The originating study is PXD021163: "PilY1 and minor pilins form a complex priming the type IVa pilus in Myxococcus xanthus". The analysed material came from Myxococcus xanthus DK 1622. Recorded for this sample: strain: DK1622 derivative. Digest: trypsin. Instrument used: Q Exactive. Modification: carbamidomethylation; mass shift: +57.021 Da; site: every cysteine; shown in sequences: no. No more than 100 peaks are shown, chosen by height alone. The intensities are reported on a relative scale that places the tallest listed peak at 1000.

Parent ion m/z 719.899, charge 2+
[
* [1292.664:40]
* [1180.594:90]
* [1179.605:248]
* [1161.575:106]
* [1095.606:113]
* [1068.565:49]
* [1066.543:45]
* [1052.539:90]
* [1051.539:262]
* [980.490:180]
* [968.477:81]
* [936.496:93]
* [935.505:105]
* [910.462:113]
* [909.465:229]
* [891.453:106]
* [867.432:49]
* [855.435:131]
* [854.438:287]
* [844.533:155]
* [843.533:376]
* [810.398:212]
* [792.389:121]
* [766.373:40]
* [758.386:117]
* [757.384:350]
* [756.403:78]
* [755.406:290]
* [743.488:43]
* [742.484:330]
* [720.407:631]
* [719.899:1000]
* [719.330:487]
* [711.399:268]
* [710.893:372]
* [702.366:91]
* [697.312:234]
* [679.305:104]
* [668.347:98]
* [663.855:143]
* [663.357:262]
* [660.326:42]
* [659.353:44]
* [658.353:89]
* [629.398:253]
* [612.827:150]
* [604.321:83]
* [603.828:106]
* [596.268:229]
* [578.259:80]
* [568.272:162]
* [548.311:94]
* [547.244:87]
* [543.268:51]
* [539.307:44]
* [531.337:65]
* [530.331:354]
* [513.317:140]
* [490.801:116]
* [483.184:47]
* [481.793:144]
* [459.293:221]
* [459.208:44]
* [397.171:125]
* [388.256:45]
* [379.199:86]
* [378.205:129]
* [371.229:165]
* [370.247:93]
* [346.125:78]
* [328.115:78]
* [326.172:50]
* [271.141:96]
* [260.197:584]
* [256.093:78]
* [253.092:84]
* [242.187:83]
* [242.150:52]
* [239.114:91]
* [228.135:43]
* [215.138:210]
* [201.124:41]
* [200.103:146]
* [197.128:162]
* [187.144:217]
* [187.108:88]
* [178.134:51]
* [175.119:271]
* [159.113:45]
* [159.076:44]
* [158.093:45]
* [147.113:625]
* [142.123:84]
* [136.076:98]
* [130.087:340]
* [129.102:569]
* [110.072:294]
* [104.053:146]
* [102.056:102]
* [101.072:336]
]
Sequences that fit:
- LTEDHTLVAAQLK - 99%
Molecular formula: C63H107N17O21 | Monoisotopic mass: 1437.7827 Da | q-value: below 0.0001 | Protein match: Protein phosphatase/cyclic nucleotide-binding domain protein (MXAN_4398, Q1D452) | Protein positions: 145-157
Annotated peaks: imm(Q) = 101.072, imm(E) = 102.056, imm(H) = 110.072, y1-H2O = 129.102, y1-NH3 = 130.087, y1 = 147.113, a2 = 187.144, b2-H2O = 197.128, int. AQ = 200.103, b2 = 215.138, int. HT = 239.114, int. QL = 242.150, y2-H2O = 242.187, int. DH = 253.092, y2 = 260.197, int. AAQ = 271.141, b3-H2O = 326.172, int. TED-H2O = 328.115, int. TED = 346.125, y3-H2O = 370.247, y3-NH3 = 371.229, y3 = 388.256, b4 = 459.208, y4 = 459.293, y9-H2O 2+ = 481.793, int. TEDH = 483.184, y9 2+ = 490.801, y5 = 530.331, y5 isotope = 531.337, y10-H2O 2+ = 539.307, y10 2+ = 548.311, a5 = 568.272, b5-H2O = 578.259, b5 = 596.268, y11-H2O 2+ = 603.828, y11-NH3 2+ = 604.321, y11 2+ = 612.827, y6 = 629.398, y12 2+ = 663.357, y12 2+ isotope = 663.855, b6-H2O = 679.305, b6 = 697.312, p-H2O 2+ = 710.893, p-H2O 2+ isotope = 711.399, p 2+ = 719.899, p 2+ isotope = 720.407, y7 = 742.484, y7 isotope = 743.488, b7-H2O = 792.389, b7 = 810.398, y8 = 843.533, y8 isotope = 844.533, b8-H2O = 891.453, b8 = 909.465, b8 isotope = 910.462, b9 = 980.490, b10 = 1051.539, b10 isotope = 1052.539, y10 = 1095.606, b11-H2O = 1161.575, b11 = 1179.605